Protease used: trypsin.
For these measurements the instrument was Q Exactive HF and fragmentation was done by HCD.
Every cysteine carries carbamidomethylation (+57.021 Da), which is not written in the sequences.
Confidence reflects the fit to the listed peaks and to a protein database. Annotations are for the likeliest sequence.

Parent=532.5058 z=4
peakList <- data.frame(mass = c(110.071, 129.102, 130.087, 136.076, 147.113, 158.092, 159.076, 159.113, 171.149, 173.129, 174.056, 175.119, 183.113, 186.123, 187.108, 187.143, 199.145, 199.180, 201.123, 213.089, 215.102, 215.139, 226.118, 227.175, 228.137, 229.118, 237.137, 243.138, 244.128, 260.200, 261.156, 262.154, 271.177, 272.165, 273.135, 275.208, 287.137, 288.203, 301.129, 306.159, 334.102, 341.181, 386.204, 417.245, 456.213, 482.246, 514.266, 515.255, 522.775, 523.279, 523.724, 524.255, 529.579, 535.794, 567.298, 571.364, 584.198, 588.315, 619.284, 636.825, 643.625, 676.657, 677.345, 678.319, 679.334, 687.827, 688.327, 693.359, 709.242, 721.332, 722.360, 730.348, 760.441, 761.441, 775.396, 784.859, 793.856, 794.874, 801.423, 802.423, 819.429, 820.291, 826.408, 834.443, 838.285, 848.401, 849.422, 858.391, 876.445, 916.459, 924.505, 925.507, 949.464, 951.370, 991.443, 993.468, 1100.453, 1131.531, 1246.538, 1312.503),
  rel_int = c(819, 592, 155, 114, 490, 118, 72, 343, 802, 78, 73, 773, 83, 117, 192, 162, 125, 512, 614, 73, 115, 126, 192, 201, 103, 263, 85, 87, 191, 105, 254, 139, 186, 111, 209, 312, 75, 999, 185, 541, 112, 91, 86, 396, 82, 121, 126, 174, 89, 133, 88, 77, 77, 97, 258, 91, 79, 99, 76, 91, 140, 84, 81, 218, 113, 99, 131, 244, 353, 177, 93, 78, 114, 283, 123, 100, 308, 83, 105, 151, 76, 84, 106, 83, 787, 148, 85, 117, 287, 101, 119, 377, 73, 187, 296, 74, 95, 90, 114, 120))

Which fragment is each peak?
m/z 147.113: y1
m/z 275.208: y2
m/z 721.332: y6
m/z 858.391: y7
m/z 1131.531: y9
m/z 1246.538: y10
m/z 687.827: y11^2
m/z 793.856: y13^2
m/z 529.579: y13^3
m/z 643.625: y16^3
m/z 676.657: y17^3
m/z 199.145: b2
m/z 129.102: y1-18
m/z 130.087: y1-17
m/z 187.108: y3-17^2
m/z 244.128: y4-18^2
m/z 784.859: y13-18^2
m/z 523.279: b5-18
m/z 171.149: a2
m/z 341.181: int. PDK
m/z 456.213: int. PDKN[+0.9840]
m/z 110.071: imm(H)
m/z 688.327: y11^2 13C

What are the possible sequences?
VVDLNPDKN[+0.9840]CIHTDDDKK - high, 95%

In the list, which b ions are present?
b2.

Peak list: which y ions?
y1, y2, y6, y7, y9, y10, y11, y13, y16 and y17.

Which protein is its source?
Sulfide:quinone oxidoreductase, mitochondrial (SQOR, F1MKF8), residues 118 to 135; number of other genes with the same peptide: 1.

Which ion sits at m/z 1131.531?
The ion observed at m/z 1131.531 is y9. It represents the last 9 residues (CIHTDDDKK), charge 1+.